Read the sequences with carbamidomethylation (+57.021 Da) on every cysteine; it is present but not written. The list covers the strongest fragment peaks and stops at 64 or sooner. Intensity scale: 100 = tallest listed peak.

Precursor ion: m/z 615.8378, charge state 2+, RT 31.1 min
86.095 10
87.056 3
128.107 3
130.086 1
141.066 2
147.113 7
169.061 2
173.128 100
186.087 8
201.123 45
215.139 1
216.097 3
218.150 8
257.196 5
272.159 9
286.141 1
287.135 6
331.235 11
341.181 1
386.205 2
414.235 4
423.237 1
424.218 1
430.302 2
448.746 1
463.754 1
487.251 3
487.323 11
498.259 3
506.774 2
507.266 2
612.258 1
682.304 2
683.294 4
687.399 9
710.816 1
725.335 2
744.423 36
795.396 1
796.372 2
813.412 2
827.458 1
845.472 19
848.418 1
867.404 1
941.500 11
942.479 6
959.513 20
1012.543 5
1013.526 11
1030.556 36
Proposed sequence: SIANTGAEGVLAK, probability 99%
Elemental formula: C52H91N15O19; Monoisotopic mass: 1229.6616 Da; Cleavages seen: 10 of 12; Source protein: Thioredoxin peroxidase (SMACR_02880, A0A8S8ZX63); Protein's organism: Sordaria macrospora; Observed mass: 1229.661 Da; Residues whose order the peaks leave open: S1-I2, A7-E8
Marked peaks: y1+ +K at 147.11; y2+ +A at 218.15; y3+ +L at 331.24; y4+ +V at 430.30; y5+ +G at 487.32; y7+ +AE at 687.40; y8+ +G at 744.42; y9+ +T at 845.47; y9++ at 423.24; y10+ +N at 959.51; y11+ +A at 1030.56; b2+ +SI at 201.12; b3+ +A at 272.16; b4+ +N at 386.21; b5+ +T at 487.25; b11+ at 1013.53; y1-NH3+ at 130.09; y9-H2O+ at 827.46; y9-H2O++ at 414.24; y10-H2O+ at 941.50; y10-NH3+ at 942.48; y11-H2O+ at 1012.54; y11-H2O++ at 506.77; y11-NH3++ at 507.27; a2+ at 173.13; internal AN at 186.09; internal NT at 216.10; internal EGV at 286.14; internal ANT at 287.14; immonium L/I at 86.10; immonium N at 87.06

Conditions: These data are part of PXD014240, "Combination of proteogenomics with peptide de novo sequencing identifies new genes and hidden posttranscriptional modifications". Species of origin: Sordaria macrospora. Recorded for this sample: strain: R19027 (wild type); genotype: wild type; genome: PRJNA391581; material: mycelium; time: 7 days; medium: BMM liquid medium; method: trypsin digestion, pH 8. Proteolysis: trypsin.